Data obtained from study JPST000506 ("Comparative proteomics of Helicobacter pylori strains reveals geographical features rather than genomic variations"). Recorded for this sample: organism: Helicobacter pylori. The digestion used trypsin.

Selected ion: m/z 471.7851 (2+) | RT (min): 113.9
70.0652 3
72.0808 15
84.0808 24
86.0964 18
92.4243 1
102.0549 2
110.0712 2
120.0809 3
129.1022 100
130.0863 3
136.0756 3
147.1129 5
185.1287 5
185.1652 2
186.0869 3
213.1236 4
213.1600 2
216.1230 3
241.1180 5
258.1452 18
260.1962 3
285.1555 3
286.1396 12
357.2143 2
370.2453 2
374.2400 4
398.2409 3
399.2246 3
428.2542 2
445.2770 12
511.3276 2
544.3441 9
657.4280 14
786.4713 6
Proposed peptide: [+57.0215]-VELVANLK, 0.85
Mods: carbamidomethylation on the N-terminus
Calculated monoisotopic mass: 941.5546 Da
Error: +1.1 ppm
Bonds covered: 7 of 7
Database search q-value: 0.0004
Protein's organism: Helicobacter pylori
Measured neutral mass: 941.556 Da
Annotated peaks: 72.0808 -> imm V; 84.0808 -> imm K-NH3; 86.0964 -> imm L/I; 102.0549 -> imm E; 129.1022 -> a(1); 130.0863 -> y(1)-NH3; 147.1129 -> y(1); 185.1652 -> LV-CO internal; 186.0869 -> AN internal; 213.1600 -> LV internal; 258.1452 -> a(2); 260.1962 -> y(2); 285.1555 -> VAN internal; 286.1396 -> b(2); 357.2143 -> y(3)-NH3; 374.2400 -> y(3); 398.2409 -> LVAN internal; 399.2246 -> b(3); 428.2542 -> y(4)-NH3; 445.2770 -> y(4); 544.3441 -> y(5); 657.4280 -> y(6); 786.4713 -> y(7)